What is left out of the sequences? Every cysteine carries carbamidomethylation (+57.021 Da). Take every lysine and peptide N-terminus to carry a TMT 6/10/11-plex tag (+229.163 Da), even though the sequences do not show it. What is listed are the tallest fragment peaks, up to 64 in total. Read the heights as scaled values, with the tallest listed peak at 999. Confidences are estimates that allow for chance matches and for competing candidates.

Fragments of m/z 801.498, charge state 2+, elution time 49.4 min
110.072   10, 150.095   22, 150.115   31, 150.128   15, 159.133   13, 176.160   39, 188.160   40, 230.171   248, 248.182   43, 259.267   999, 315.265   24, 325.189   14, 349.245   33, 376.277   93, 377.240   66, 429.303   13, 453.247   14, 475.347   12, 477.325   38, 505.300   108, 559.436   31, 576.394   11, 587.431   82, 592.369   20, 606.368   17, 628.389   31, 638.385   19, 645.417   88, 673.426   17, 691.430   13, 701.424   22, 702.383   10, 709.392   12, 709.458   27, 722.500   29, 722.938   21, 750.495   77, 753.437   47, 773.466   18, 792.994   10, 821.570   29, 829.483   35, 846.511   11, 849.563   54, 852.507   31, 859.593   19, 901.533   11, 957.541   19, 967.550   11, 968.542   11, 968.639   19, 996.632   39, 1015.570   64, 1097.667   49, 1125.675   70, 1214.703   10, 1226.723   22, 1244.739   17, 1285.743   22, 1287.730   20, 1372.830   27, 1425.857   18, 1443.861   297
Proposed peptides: {"KYVFETK": "99%"}
Modifications: only the fixed ones | Elemental formula: C68[13C]12H127N12[15N]3O18 | Calculated monoisotopic mass: 1600.9797 Da | Bonds covered: 6 of 6 | From protein: Sporulation protein YdcC (ydcC, P96619) | Observed mass: 1600.981 Da
Peak identities:
- intact tag, 230.171
- y1, 376.277
- y2, 477.325
- a1, 559.436
- b1, 587.431
- y3, 606.368
- a2, 722.500
- b2, 750.495
- y4, 753.437
- p-NH3++, 792.994
- a3, 821.570
- b3, 849.563
- y5, 852.507
- a4, 968.639
- b4, 996.632
- y6, 1015.570
- b5, 1125.675
- b6, 1226.723

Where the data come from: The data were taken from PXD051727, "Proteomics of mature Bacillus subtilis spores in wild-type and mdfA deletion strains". The sample was obtained from Bacillus subtilis PY79. Sample details: strain: PY79; material: mature spores; extract: high pH reversed-phase peptide fraction; fraction: 6. The proteins were cleaved with trypsin. Tandem mass spectra were obtained on Orbitrap Fusion.